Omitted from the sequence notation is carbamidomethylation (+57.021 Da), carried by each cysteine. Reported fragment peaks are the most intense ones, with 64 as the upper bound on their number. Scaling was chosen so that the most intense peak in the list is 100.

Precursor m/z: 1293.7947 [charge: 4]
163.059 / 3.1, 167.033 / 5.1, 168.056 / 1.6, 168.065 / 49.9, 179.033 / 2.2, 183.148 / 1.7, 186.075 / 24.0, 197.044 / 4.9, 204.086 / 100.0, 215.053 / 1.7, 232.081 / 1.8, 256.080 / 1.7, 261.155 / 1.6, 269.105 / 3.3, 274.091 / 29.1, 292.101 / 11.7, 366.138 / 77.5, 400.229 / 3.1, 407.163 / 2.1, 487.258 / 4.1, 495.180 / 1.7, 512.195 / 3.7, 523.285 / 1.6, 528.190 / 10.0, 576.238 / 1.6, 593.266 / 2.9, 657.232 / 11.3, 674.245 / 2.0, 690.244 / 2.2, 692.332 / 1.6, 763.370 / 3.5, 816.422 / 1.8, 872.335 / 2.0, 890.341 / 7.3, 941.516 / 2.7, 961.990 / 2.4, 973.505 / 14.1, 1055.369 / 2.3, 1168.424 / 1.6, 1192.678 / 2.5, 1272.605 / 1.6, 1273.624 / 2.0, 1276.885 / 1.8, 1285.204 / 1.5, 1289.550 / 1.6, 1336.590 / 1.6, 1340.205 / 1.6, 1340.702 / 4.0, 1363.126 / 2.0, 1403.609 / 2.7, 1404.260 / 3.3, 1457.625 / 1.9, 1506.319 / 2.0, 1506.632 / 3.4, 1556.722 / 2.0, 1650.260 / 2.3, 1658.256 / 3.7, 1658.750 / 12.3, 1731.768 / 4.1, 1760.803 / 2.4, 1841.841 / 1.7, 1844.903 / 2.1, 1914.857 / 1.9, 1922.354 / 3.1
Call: no confident match
Precursor neutral mass: 5171.150 Da

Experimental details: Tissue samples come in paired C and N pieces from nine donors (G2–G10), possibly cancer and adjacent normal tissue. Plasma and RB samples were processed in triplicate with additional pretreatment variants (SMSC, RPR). Digestion: trypsin. Which fragmentation method? HCD.